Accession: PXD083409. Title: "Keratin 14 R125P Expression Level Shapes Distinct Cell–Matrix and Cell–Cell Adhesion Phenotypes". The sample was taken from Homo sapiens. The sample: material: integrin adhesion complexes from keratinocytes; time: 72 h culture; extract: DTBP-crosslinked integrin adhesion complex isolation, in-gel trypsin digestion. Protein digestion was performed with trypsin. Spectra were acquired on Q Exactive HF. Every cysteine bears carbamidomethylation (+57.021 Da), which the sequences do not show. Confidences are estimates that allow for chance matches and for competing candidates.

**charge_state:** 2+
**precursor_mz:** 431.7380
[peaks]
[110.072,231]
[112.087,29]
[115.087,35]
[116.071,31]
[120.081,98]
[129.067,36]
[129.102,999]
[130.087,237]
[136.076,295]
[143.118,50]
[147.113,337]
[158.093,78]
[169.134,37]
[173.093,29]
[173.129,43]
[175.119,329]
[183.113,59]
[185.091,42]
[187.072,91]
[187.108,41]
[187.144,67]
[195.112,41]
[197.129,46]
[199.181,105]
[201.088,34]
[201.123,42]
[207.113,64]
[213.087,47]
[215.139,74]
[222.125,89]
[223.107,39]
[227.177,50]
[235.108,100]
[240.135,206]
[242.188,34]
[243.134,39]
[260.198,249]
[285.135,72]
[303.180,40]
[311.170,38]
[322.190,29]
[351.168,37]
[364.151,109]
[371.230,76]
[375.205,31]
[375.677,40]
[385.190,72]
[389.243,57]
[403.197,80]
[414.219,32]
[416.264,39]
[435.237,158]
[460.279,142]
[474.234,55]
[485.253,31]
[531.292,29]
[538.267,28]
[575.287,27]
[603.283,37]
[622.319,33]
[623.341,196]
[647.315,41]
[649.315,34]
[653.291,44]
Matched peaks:
mz,ion
147.113,y1 +K
260.198,y2 +L
389.243,y3 +E
460.279,y4 +A
623.341,y5 +Y
240.135,b2 +[Gln->pyro-Glu]-QK
403.197,b3 +Y
474.234,b4 +A
603.283,b5 +E
129.102,y1-H2O
130.087,y1-NH3
242.188,y2-H2O
371.230,y3-H2O
222.125,b2-H2O
223.107,b2-NH3
385.190,b3-H2O
375.205,a3
575.287,a5
364.151,internal-YAE
136.076,imm(Y)
Proposed sequence: [Gln->pyro-Glu]-QKYAELK
ID confidence: 99%
Mods: cyclisation to pyroglutamate on the N-terminus
Elemental formula: C40H63N9O12
Calculated mass: 861.4596 Da
Error: +2.1 ppm
Matched intensity: 56%
Backbone bonds with an ion: 5 of 6
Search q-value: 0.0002
Protein match: Laminin subunit beta-3 (LAMB3, Q13751)
Position in protein: 1083-1089
Order taken from the database: Q1-K2